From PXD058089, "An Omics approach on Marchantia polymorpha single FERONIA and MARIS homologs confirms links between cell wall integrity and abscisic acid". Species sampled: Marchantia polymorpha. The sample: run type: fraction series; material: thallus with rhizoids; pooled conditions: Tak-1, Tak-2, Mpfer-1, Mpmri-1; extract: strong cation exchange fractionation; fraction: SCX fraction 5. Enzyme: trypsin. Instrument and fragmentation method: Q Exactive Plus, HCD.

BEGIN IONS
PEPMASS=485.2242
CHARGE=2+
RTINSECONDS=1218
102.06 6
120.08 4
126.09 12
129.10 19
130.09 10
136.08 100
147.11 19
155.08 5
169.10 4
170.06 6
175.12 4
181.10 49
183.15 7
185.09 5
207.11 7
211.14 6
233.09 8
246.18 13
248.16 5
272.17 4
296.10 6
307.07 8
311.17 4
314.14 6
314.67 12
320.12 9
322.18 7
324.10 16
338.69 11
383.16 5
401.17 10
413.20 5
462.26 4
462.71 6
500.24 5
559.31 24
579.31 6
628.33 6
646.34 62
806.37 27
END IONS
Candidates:
1. YC(cam)SPSEVK (0.90)
Elemental formula: C41H64N10O15S; Calculated monoisotopic mass: 968.4273 Da; Explained intensity: 65%; Bonds covered: 6 of 7; Neutral mass: 968.434 Da; Order not shown by the fragments: S5-E6
Ions assigned: y1 (147.11), y2 (246.18), y4 (462.26), y5 (559.31), y6 (646.34), y7 (806.37), b2 (324.10), y1-H2O (129.10), y1-NH3 (130.09), y6-H2O (628.33), y6-H2O++ (314.67), internal SP (185.09), internal PSE (314.14), internal SPSE (401.17), internal PSEV (413.20), imm E (102.06), imm Y (136.08)